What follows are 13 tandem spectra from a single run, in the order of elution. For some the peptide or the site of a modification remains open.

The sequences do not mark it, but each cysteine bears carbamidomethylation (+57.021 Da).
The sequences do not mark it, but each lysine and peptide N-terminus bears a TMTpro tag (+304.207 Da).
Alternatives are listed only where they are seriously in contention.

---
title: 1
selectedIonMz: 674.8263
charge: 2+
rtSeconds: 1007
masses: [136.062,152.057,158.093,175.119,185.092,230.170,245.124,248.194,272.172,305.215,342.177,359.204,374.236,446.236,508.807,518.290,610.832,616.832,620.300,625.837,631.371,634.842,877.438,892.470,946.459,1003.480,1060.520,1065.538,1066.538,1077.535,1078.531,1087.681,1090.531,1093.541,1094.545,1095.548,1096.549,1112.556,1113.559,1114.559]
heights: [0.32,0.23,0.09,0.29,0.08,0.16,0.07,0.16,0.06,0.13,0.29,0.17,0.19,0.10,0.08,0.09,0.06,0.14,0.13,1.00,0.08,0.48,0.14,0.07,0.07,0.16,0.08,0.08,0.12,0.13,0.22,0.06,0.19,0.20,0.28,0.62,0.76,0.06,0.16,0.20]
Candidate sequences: {"S[+79.9663]GSISSSPSR": 0.98}
Peak assignments: 175.119: y1, 359.204: y3, 446.236: y4, 620.300: y6, 877.438: y9, 158.093: y1-17, 245.124: y2-17, 342.177: y3-17, 518.290: b3-98, 631.371: b4-98, 892.470: b7-98, 625.837: precursor-98(2+), 305.215: tag ion

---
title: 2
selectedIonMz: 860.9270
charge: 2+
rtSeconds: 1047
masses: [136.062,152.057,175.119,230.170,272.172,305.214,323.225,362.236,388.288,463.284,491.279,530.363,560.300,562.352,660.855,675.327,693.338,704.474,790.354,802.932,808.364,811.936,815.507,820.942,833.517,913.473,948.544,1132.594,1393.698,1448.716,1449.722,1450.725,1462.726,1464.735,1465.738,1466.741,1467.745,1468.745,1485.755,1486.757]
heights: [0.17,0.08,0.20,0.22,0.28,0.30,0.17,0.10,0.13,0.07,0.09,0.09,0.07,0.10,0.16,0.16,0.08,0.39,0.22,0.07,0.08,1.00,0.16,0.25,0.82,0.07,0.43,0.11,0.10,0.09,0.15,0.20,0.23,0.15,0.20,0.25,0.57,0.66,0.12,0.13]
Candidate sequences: {"GES[+79.9663]DDEKPR": 0.99}
Peak assignments: 175.119: y1, 272.172: y2, 704.474: y3, 833.517: y4, 948.544: y5, 362.236: b1, 491.279: b2, 815.507: y4-18, 1132.594: y7-98, 560.300: b3-98, 675.327: b4-98, 790.354: b5-98, 463.284: a2, 811.936: precursor-98(2+), 530.363: internal KP, 562.352: internal EK, 305.214: tag ion

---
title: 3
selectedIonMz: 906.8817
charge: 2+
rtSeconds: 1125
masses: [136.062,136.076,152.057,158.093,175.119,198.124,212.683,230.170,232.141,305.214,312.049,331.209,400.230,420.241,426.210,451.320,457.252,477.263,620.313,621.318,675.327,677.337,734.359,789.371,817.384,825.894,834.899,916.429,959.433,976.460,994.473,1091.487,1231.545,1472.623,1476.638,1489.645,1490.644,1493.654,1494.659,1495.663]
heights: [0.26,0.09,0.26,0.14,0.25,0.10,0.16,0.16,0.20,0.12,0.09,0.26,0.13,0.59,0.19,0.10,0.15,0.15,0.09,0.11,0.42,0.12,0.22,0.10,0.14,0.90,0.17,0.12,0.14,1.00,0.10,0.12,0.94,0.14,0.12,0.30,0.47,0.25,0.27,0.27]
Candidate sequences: {"DGM[+15.9949]DNQGGYGS[+79.9663]VGR": 0.99}
Peak assignments: 175.119: y1, 232.141: y2, 331.209: y3, 420.241: b1, 477.263: b2, 158.093: y1-17, 400.230: y4-98, 457.252: y5-98, 620.313: y6-98, 677.337: y7-98, 734.359: y8-98, 976.460: y10-98, 1091.487: y11-98, 675.327: b4-64, 789.371: b5-64, 136.076: imm. Y, 305.214: tag ion

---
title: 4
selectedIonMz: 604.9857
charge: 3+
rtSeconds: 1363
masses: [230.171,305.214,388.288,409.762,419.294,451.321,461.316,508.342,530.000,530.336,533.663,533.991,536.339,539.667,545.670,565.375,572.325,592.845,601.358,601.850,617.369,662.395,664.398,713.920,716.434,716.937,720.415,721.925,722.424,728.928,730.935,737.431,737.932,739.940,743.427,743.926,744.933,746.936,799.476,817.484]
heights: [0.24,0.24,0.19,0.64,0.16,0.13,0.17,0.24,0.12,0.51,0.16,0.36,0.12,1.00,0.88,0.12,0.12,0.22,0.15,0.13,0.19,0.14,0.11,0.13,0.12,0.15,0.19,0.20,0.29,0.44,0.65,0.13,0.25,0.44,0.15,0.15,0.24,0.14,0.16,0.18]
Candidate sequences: {"RS[+79.9663]SLS[+79.9663]PGRGK": 0.55, "RSS[+79.9663]LS[+79.9663]PGRGK": 0.45}
Too few site-determining ions to place the modification firmly.
Peak assignments (best match): 451.321: y1, 508.342: y2, 409.762: y5(2+), 461.316: b1, 530.336: b2-98, 617.369: b3-98, 572.325: precursor-98(3+), 305.214: tag ion

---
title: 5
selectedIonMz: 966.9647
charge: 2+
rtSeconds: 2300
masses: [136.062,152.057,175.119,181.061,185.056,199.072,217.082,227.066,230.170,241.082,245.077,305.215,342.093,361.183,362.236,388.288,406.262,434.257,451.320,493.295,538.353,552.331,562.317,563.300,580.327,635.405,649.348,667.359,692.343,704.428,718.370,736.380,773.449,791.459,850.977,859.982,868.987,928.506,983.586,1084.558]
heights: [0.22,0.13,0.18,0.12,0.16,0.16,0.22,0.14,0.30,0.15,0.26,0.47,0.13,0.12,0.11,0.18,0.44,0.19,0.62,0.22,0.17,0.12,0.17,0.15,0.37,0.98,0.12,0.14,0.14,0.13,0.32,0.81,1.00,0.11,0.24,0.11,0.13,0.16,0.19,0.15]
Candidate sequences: {"TSSSS[+79.9663]PLSS[+79.9663]PSK": 0.95}
Peak assignments: 451.320: y1, 538.353: y2, 635.405: y3, 406.262: b1, 493.295: b2, 580.327: b3, 667.359: b4, 704.428: y4-98, 791.459: y5-98, 562.317: b3-18, 649.348: b4-18, 736.380: b5-98, 552.331: a3, 305.215: tag ion

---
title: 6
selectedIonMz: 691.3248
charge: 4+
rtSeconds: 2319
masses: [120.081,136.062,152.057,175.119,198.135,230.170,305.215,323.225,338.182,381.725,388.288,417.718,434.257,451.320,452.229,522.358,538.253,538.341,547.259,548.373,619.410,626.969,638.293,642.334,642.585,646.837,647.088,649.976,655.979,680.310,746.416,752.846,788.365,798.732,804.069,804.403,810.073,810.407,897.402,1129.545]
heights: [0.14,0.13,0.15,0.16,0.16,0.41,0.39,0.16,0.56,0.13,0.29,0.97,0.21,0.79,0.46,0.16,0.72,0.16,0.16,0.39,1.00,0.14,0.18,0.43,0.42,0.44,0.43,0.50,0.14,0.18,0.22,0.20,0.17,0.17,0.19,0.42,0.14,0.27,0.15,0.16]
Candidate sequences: {"EREDS[+79.9663]GDAETQAFRS[+79.9663]PAK": 0.98}
Peak assignments: 451.320: y1, 522.358: y2, 619.410: y3, 434.257: b1, 417.718: b4(2+), 746.416: y11-98(2+), 452.229: b5-98(2+), 538.253: b7-98(2+), 638.293: b9-98(2+), 752.846: b11-98(2+), 788.365: b12-98(2+), 120.081: imm. F, 305.215: tag ion

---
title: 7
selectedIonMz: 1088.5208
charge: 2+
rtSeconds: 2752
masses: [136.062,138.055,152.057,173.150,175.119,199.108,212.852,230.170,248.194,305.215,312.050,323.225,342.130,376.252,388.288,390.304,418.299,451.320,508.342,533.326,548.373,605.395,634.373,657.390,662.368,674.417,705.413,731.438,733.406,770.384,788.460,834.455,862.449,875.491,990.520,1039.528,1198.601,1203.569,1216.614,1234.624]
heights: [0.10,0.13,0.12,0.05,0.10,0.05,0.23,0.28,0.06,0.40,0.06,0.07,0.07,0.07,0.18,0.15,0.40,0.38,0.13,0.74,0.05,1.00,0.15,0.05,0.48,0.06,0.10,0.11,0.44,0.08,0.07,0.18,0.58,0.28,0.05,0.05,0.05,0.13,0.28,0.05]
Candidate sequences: {"LDEAEPEDSGGS[+79.9663]PGK": 0.99}
Peak assignments: 451.320: y1, 508.342: y2, 605.395: y3, 418.299: b1, 533.326: b2, 662.368: b3, 733.406: b4, 862.449: b5, 1203.569: b8, 674.417: y4-98, 731.438: y5-98, 788.460: y6-98, 875.491: y7-98, 990.520: y8-98, 1216.614: y10-98, 390.304: a1, 634.373: a3, 705.413: a4, 834.455: a5, 1039.528: precursor-98(2+), 342.130: internal PED, 305.215: tag ion

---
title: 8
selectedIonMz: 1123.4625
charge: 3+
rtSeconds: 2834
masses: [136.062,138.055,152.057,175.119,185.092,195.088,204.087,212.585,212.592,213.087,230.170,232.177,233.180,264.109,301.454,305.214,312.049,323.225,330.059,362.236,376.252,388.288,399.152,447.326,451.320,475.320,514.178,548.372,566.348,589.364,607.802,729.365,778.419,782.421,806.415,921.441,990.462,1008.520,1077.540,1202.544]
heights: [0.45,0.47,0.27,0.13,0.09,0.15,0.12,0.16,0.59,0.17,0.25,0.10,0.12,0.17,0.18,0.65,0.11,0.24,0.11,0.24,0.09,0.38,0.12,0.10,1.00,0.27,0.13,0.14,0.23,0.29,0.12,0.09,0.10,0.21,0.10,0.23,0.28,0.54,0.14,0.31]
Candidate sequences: {"GLNGCDS[+79.9663]PDPDADDSVGHS[+79.9663]PESEDK": 0.99}
Peak assignments: 451.320: y1, 566.348: y2, 782.421: y4, 1008.520: y6, 362.236: b1, 475.320: b2, 589.364: b3, 806.415: b5, 921.441: b6, 1077.540: y7-98, 607.802: y8-98(2+), 729.365: y11-98(2+), 990.462: b7-98, 1202.544: b9-98, 447.326: a2, 778.419: a5, 185.092: internal PD-28, 195.088: internal GH, 213.087: internal PD, 399.152: internal DPDA, 514.178: internal PDADD, 305.214: tag ion

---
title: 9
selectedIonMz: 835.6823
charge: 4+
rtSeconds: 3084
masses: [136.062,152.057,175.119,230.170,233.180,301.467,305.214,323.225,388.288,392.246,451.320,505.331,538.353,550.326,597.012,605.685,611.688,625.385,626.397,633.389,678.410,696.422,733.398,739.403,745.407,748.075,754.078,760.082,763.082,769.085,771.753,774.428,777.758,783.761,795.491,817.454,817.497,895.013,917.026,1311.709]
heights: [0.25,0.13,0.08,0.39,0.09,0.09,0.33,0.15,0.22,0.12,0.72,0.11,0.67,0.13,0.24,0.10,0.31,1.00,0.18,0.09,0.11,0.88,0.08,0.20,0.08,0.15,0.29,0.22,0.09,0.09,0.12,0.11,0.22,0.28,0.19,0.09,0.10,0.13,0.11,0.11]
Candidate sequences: {"SIQSVKTS[+79.9663]RDAS[+79.9663]PSSSSAVASSK": 0.35, "SIQS[+79.9663]VKTSRDAS[+79.9663]PSSSSAVASSK": 0.15, "SIQSVKT[+79.9663]SRDAS[+79.9663]PSSSSAVASSK": 0.15, "anything else": 0.35}
Too few site-determining ions to place the modification firmly.
Peak assignments (best match): 451.320: y1, 538.353: y2, 625.385: y3, 696.422: y4, 795.491: y5, 1311.709: y11, 392.246: b1, 505.331: b2, 633.389: b3, 626.397: b6(2+), 678.410: y4-18, 305.214: tag ion

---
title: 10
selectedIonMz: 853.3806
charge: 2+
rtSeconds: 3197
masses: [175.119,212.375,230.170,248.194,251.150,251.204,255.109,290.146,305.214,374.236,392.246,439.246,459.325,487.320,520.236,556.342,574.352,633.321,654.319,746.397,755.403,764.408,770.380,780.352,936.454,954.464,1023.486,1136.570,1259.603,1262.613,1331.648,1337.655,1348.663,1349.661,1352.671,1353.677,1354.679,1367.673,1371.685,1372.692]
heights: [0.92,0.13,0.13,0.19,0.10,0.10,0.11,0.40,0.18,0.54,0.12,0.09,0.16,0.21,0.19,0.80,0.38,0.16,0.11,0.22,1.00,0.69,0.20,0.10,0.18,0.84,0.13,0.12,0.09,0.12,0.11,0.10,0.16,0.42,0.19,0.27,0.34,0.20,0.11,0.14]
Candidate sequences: {"S[+79.9663]LS[+79.9663]PSHLTEDR": 0.55, "S[+79.9663]LSPS[+79.9663]HLTEDR": 0.40}
Too few site-determining ions to place the modification firmly.
Peak assignments (best match): 175.119: y1, 290.146: y2, 520.236: y4, 633.321: y5, 770.380: y6, 954.464: y8, 936.454: y8-18, 1023.486: y9-98, 1136.570: y10-98, 487.320: b2-98, 654.319: b3-98, 305.214: tag ion

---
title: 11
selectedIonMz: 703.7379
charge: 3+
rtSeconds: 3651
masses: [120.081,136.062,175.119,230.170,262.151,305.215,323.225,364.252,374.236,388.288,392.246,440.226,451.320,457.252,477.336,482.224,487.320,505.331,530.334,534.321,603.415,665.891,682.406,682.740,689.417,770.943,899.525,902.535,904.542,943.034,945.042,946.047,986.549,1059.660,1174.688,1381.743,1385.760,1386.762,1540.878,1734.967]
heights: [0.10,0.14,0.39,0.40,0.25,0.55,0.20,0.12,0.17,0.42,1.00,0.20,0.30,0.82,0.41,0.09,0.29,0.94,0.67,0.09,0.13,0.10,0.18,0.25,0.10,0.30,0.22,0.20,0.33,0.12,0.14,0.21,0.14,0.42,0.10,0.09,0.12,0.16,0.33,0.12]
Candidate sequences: {"SIPSM[+15.9949]VDGLKPGQR": 0.99}
Peak assignments: 175.119: y1, 457.252: y4, 1059.660: y7, 530.334: y7(2+), 1174.688: y8, 392.246: b1, 505.331: b2, 689.417: b4, 440.226: y4-17, 1540.878: y12-64, 487.320: b2-18, 986.549: b7-64, 364.252: a1, 477.336: a2, 682.406: precursor-64(3+), 603.415: internal GLK, 305.215: tag ion, 682.740: precursor-64(3+) iso1

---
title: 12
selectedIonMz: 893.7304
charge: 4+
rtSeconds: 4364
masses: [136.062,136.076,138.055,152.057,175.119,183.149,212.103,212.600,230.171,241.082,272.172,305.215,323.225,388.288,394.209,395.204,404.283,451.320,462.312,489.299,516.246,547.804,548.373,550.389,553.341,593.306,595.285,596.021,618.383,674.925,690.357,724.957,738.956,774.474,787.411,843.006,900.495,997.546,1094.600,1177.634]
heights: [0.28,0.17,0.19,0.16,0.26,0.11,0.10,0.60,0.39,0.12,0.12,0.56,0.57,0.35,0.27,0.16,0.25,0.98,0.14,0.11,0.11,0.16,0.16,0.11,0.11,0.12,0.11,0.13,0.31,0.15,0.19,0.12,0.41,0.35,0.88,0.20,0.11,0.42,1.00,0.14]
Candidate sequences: {"VSKPSQLQAHTPASQQT[+79.9663]PPLPPYASPR": 0.75, "VSKPSQLQAHT[+79.9663]PASQQTPPLPPYASPR": 0.15, "VSKPSQLQAHTPAS[+79.9663]QQTPPLPPYASPR": 0.05}
Too few site-determining ions to place the modification firmly.
Peak assignments (best match): 175.119: y1, 272.172: y2, 593.306: y5, 690.357: y6, 787.411: y7, 394.209: y7(2+), 900.495: y8, 997.546: y9, 1094.600: y10, 547.804: y10(2+), 404.283: b1, 462.312: b3(2+), 618.383: b6(2+), 674.925: b7(2+), 738.956: b8(2+), 774.474: b9(2+), 843.006: b10(2+), 596.021: b11(3+), 1177.634: y11-98, 516.246: internal PPYAS, 136.076: imm. Y, 305.215: tag ion

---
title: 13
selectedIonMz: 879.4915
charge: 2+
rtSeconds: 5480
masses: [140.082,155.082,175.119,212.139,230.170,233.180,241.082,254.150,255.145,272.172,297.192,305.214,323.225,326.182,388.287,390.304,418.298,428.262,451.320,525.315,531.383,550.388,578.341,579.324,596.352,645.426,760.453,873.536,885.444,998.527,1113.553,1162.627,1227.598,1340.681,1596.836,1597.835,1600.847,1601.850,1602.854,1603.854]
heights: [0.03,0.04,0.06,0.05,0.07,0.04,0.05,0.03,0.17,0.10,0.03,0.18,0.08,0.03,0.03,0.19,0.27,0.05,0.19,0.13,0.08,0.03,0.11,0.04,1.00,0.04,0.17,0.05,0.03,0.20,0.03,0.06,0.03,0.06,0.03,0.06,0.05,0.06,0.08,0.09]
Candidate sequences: {"ILNDLSSDAPGVPR": 0.99}
Peak assignments: 175.119: y1, 272.172: y2, 428.262: y4, 525.315: y5, 596.352: y6, 885.444: y9, 998.527: y10, 1113.553: y11, 1227.598: y12, 1340.681: y13, 418.298: b1, 531.383: b2, 645.426: b3, 760.453: b4, 873.536: b5, 1162.627: b8, 255.145: y2-17, 579.324: y6-17, 390.304: a1, 155.082: internal PG, 254.150: internal PGV, 305.214: tag ion

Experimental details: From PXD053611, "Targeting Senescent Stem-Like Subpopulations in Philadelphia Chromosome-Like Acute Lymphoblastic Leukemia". Species: Mus musculus. Sample conditions: run type: fraction series; material: leukemia cells from xenograft; health: CRLF2-rearranged Ph-like B-cell acute lymphoblastic leukemia; treatment: ruxolitinib in vivo; extract: TiO2 phosphopeptide enrichment; mixed channels: ruxolitinib 0, 3, 7, 28, 56 days in two xenograft models; fraction: 10. The protease used was trypsin. Precursors were fragmented using HCD; instrument: Q Exactive HF.